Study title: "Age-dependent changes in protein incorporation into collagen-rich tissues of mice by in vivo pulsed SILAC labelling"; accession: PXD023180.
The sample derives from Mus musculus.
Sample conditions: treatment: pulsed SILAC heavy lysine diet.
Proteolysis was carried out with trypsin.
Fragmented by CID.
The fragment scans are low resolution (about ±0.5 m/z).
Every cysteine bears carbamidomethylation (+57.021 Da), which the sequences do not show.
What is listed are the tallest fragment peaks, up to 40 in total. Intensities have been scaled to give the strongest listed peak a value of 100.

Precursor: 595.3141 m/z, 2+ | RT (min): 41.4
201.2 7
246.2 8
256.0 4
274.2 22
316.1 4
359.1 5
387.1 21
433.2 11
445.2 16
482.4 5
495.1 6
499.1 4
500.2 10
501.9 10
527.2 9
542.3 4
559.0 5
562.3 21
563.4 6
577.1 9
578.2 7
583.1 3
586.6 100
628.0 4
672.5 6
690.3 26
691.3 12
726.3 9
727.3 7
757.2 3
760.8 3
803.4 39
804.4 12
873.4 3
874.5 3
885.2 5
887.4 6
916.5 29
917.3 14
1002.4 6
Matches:
1) W(+15.99)ALLQEQGTK [75%]
Explained peaks:
201.2 7 none
246.2 8 a2
256.0 4 b2-18
274.2 22 b2
316.1 4 none
359.1 5 a3
387.1 21 b3
433.2 11 y4
445.2 16 none
482.4 5 b4-18
495.1 6 none
499.1 4 none
500.2 10 b4
501.9 10 none
527.2 9 none
542.3 4 none
559.0 5 none
562.3 21 y5
563.4 6 y5 isotope
577.1 9 none
578.2 7 none
583.1 3 none
586.6 100 precursor-18(2+)
628.0 4 none
672.5 6 none
690.3 26 y6
691.3 12 y6 isotope
726.3 9 none
727.3 7 none
757.2 3 b6
760.8 3 none
803.4 39 y7
804.4 12 y7 isotope
873.4 3 none
874.5 3 none
885.2 5 none
887.4 6 none
916.5 29 y8
917.3 14 y8 isotope
1002.4 6 none